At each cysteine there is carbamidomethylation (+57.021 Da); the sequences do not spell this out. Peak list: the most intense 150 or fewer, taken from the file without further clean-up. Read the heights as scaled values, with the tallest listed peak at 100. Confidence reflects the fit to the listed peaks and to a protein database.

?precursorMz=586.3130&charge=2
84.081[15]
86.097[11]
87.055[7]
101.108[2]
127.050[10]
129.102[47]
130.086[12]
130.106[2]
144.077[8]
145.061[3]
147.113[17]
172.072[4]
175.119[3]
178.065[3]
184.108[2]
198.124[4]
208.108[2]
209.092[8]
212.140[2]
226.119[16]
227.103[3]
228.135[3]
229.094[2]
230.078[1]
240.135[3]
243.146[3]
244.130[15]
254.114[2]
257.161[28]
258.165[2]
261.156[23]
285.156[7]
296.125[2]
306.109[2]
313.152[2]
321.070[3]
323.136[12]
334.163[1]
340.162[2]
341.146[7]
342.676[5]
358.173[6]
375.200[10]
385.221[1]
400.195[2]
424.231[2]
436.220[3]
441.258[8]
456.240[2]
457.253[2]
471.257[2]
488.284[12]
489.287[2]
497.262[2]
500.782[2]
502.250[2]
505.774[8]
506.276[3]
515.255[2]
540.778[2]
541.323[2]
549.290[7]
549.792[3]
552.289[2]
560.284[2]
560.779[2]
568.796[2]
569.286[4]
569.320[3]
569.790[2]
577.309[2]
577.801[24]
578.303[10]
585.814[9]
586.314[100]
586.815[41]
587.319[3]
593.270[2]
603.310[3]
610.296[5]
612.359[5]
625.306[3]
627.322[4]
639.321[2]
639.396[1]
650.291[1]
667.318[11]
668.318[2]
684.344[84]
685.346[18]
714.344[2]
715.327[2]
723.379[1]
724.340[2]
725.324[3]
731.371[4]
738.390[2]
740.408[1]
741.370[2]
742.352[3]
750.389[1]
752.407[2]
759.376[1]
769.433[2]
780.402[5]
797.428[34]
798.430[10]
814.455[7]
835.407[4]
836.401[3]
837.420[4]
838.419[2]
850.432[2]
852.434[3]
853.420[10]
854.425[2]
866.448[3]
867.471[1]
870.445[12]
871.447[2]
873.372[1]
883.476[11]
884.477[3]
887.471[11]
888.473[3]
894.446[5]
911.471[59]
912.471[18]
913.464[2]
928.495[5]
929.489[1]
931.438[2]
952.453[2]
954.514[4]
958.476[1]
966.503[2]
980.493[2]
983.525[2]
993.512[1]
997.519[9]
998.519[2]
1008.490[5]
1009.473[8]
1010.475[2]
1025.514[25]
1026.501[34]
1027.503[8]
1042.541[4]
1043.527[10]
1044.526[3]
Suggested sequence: RGNQIN(deam)LNNK 0.50; else RGNIQN(deam)LNNK 0.45
Two adjacent residues could be the other way round.
Fragment matches, taking the likeliest candidate: imm K-NH3 (84.081), imm L/I (86.097), imm N (87.055), imm K (101.108), y1-H2O (129.102), y1-NH3 (130.086), y1-H2O iso1 (130.106), int GN-CO (144.077), y1 (147.113), int GN (172.072), int LN (228.135), int NN (229.094), y2-H2O (243.146), y2-NH3 (244.130), y2 (261.156), b6-NH3^2 (334.163), b6^2 (342.676), y3-NH3 (358.173), y3 (375.200), int IN(deam)LN (456.240), y4-NH3 (471.257), y4 (488.284), y4 iso1 (489.287), a5 (541.323), b5-NH3 (552.289), b5 (569.320), precursor-H2O^2 (577.309), precursor-NH3^2 (577.801), precursor-NH3^2 iso1 (578.303), precursor^2 (586.314), precursor^2 iso1 (586.815), precursor^2 iso2 (587.319), y5 (603.310), b6-NH3 (667.318), b6-NH3 iso1 (668.318), b6 (684.344), b6 iso1 (685.346), a7 (769.433), b7-NH3 (780.402), b7 (797.428), b7 iso1 (798.430), a8 (883.476), a8 iso1 (884.477), b8-NH3 (894.446), b8 (911.471), b8 iso1 (912.471), b8 iso2 (913.464), a9 (997.519), a9 iso1 (998.519), b9-NH3 (1008.490), b9 (1025.514)

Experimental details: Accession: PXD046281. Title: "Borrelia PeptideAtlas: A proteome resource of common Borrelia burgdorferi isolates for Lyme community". The sample comes from Borreliella burgdorferi. Sample details: run type: fraction series; strain: B31-5A4; extract: total proteome, high pH reversed-phase fractionation; fraction: fraction 8.